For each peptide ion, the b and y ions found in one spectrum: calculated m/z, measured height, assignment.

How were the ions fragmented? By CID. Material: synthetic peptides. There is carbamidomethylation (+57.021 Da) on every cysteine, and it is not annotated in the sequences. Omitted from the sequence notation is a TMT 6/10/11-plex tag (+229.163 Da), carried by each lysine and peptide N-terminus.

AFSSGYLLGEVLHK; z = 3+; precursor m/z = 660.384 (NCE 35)
257.17	14	y2²⁺
301.21	5	b1
313.71	7	y3²⁺
363.25	5	y4²⁺
376.28	82	y1
427.77	5	y5²⁺
448.28	14	b2
456.28	12	y6²⁺
513.33	96	y2
535.31	41	b3
569.36	14	y8²⁺
622.34	9	b4
626.42	73	y3
650.89	100	y9²⁺
679.36	11	b5
722.92	9	y11²⁺
725.49	18	y4
766.44	7	y12²⁺
802.44	32	b13²⁺
839.97	7	y13²⁺
842.42	38	b6
854.53	9	y5
911.55	50	y6
955.51	41	b7
1024.64	5	y7
1068.59	14	b8
1125.61	5	b9
1254.66	9	b10
1353.73	7	b11
1466.81	7	b12

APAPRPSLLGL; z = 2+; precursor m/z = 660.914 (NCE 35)
301.21	35	b1
302.21	4	y3
361.73	3	b5²⁺
398.26	2	b2
453.77	2	b7²⁺
469.30	12	b3
502.32	2	y5
510.31	4	b8²⁺
510.81	2	y10²⁺
566.35	11	b4
595.37	15	b10²⁺
599.38	4	y6
722.45	5	b5
852.53	7	y8
923.57	2	y9
1019.62	2	b8
1020.62	100	y10
1132.70	2	b9

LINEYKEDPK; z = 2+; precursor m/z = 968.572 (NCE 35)
343.25	1	b1
376.28	7	y1
456.34	3	b2
473.33	61	y2
570.38	2	b3
588.36	1	y3
619.36	1	y6²⁺
699.42	5	b4
732.41	21	b8²⁺
780.94	2	b9²⁺
797.45	1	y9²⁺
862.49	2	b5
1219.75	4	b6
1237.72	3	y6
1348.79	5	b7
1366.76	3	y7
1463.81	100	b8
1480.80	3	y8
1560.87	1	b9
1593.89	1	y9

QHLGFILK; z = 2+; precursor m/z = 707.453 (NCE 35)
333.20	1	b4²⁺
358.23	36	b1
375.26	2	y4²⁺
376.28	35	y1
406.73	1	b5²⁺
463.28	1	b6²⁺
489.36	35	y2
495.29	46	b2
519.82	2	b7²⁺
528.84	11	y7²⁺
602.44	24	y3
608.37	43	b3
665.39	19	b4
749.51	18	y4
806.53	100	y5
812.46	23	b5
919.62	42	y6
925.55	25	b6
1038.63	21	b7
1056.68	48	y7

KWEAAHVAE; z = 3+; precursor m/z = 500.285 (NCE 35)
148.06	1	y1
219.10	5	y2
318.17	2	y3
387.26	1	b2²⁺
451.78	100	b3²⁺
455.22	2	y4
456.71	2	y8²⁺
487.30	6	b4²⁺
522.82	19	b5²⁺
591.35	68	b6²⁺
597.30	1	y6
640.88	14	b7²⁺
676.40	6	b8²⁺

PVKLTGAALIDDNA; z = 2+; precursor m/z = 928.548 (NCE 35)
426.29	3	b2
547.24	2	y5
563.37	22	b7²⁺
598.89	44	b8²⁺
655.43	51	b9²⁺
660.32	1	y6
711.98	40	b10²⁺
769.49	83	b11²⁺
783.55	7	b3
827.00	100	b12²⁺
859.42	1	y9
884.02	83	b13²⁺
896.63	19	b4
997.68	8	b5
1054.70	4	b6
1125.74	10	b7
1196.78	12	b8
1309.86	10	b9
1422.94	4	b10
1430.81	2	y12
1537.97	1	b11

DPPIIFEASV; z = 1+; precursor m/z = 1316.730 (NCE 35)
442.25	2	b2
539.30	2	b3
652.39	22	b4
765.47	28	b5
875.49	1	y8
912.54	19	b6
972.54	100	y9
1041.58	47	b7
1112.62	38	b8
1199.65	32	b9

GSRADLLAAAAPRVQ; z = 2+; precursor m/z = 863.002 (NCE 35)
287.19	1	b1
374.22	2	b2
471.78	2	b7²⁺
499.30	11	y4
505.31	2	y10²⁺
507.30	10	b8²⁺
530.32	9	b3
542.82	7	b9²⁺
562.82	3	y11²⁺
570.34	9	y5
578.34	18	b10²⁺
598.34	4	y12²⁺
601.36	4	b4
613.86	18	b11²⁺
641.37	4	y6
662.38	5	b12²⁺
676.39	6	y13²⁺
712.41	9	y7
716.39	98	b5
719.91	9	y14²⁺
740.43	59	b13²⁺
783.45	13	y8
789.97	78	b14²⁺
829.47	10	b6
896.53	5	y9
942.56	3	b7
1009.62	100	y10
1013.59	6	b8
1084.63	7	b9
1124.64	9	y11
1155.67	12	b10
1195.68	12	y12
1226.71	30	b11
1323.76	2	b12
1479.86	2	b13
1578.93	4	b14